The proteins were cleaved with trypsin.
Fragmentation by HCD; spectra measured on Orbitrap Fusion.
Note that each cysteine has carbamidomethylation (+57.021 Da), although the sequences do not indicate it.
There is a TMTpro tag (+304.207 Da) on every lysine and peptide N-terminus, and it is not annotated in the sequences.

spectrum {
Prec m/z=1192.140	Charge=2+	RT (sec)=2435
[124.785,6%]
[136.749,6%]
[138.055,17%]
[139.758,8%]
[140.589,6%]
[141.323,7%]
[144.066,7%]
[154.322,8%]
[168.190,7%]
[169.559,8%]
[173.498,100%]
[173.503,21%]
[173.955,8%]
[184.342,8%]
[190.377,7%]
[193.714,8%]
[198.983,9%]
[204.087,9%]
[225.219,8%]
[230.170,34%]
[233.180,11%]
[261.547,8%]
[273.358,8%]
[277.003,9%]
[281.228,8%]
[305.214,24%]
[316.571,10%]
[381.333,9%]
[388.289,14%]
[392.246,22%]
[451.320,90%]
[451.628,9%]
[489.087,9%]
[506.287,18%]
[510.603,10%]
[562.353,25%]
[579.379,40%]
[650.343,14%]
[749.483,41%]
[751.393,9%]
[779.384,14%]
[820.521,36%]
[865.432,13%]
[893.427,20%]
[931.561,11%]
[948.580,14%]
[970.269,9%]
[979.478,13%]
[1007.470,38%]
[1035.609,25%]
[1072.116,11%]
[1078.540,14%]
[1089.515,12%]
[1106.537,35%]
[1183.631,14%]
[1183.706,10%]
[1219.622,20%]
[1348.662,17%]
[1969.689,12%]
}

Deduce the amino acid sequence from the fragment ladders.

Precursor m/z 1192.140 at 2+ works out to 2382.265 Da neutral mass.

y ladder (C-terminus first), start = water + proton (19.018):
y1 451.320: +432.302 = K(+304.21)
y2 579.379: +128.059 = Q
y4 749.483: +170.104 = a gap that could be A + V, or G + L/I
y5 820.521: +71.038 = A
y6 948.580: +128.059 = Q
y7 1035.609: +87.029 = S
What remains between the final y ion and the whole peptide (MH+)? 1347.66 = an unresolved gap

b ladder, starting at 1.007 for a proton, read from the N-terminus:
b1 392.246: +391.239 = S with the terminal +304.21
b2 506.287: +114.041 = N
b4 650.343: +144.056 = a gap that could be G + S
b5 779.384: +129.041 = E
b6 893.427: +114.043 = N
b7 1007.470: +114.043 = N
b8 1106.537: +99.067 = V
b9 1219.622: +113.085 = L/I
b10 1348.662: +129.040 = E

Result: SN<144.056>ENNVLESQA<170.104>QK, incomplete where a mass is shown. Any L could be I.

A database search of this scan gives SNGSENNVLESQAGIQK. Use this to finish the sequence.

GS accounts for the 144.056 gap (calc. 144.053).
GI accounts for the 170.104 gap (calc. 170.106).
Total: 2382.264 Da calculated, 2382.265 Da from the precursor.

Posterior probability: 0.99
Annotated peaks: {"305.214": "intact tag", "392.246": "b1", "451.320": "y1", "506.287": "b2", "562.353": "y2-NH3", "579.379": "y2", "650.343": "b4", "749.483": "y4", "751.393": "a5", "779.384": "b5", "820.521": "y5", "865.432": "a6", "893.427": "b6", "931.561": "y6-NH3", "948.580": "y6", "979.478": "a7", "1007.470": "b7", "1035.609": "y7", "1078.540": "a8", "1089.515": "b8-NH3", "1106.537": "b8", "1183.631": "p-NH3 2+", "1219.622": "b9", "1348.662": "b10"}